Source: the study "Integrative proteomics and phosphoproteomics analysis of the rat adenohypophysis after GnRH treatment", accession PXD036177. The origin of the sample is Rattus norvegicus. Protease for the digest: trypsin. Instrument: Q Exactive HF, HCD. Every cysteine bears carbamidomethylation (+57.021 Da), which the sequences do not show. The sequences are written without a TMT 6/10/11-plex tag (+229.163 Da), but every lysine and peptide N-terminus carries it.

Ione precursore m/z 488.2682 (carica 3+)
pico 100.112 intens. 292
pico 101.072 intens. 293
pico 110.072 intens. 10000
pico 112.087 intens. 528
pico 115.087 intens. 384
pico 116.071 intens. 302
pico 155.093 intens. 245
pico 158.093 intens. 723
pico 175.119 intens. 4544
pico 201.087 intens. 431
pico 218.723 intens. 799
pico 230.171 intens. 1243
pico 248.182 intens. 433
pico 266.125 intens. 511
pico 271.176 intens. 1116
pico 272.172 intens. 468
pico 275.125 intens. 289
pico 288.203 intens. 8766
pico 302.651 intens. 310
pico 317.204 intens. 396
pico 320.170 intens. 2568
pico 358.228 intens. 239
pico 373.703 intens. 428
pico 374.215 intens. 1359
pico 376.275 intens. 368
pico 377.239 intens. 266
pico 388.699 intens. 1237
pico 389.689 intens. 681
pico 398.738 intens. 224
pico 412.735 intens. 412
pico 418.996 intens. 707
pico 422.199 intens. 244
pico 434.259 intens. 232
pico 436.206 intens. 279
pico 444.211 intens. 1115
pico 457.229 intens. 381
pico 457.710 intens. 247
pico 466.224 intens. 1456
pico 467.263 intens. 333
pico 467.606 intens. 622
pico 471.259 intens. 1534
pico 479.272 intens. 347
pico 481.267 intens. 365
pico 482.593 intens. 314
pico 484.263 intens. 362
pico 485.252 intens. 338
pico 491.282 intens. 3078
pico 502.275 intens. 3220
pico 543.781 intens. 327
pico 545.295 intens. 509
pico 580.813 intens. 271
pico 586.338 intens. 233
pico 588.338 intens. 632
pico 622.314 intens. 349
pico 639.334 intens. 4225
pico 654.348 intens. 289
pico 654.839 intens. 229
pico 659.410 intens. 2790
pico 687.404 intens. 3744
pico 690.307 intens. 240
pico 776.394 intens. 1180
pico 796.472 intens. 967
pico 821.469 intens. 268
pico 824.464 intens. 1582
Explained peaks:
101.072 → immonium Q
110.072 → immonium H
112.087 → immonium R-NH3
158.093 → y1-NH3
175.119 → y1
230.171 → tag ion
266.125 → internal-HQ
275.125 → internal-HH
320.170 → y5²⁺
374.215 → y3
377.239 → b1
388.699 → y6²⁺
412.735 → b6²⁺
434.259 → b2
481.267 → b7²⁺
482.593 → precursor-NH3³⁺
484.263 → y4-H2O
485.252 → y4-NH3
491.282 → b3
502.275 → y4
543.781 → y10²⁺
545.295 → b8²⁺
580.813 → b9²⁺
588.338 → b4
639.334 → y5
659.410 → a5
687.404 → b5
776.394 → y6
796.472 → a6
824.464 → b6
Peptide: FGGPVHHQAQR, 99%
PTMs: only the fixed ones | Molecular formula: C62[13C]4H100N21[15N]O16 | Calculated mass: 1461.7792 Da | Mass error: +2.4 ppm | Backbone bonds with an ion: 10 of 10 | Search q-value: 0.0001 | Protein's organism: Rattus norvegicus | Neutral mass: 1461.783 Da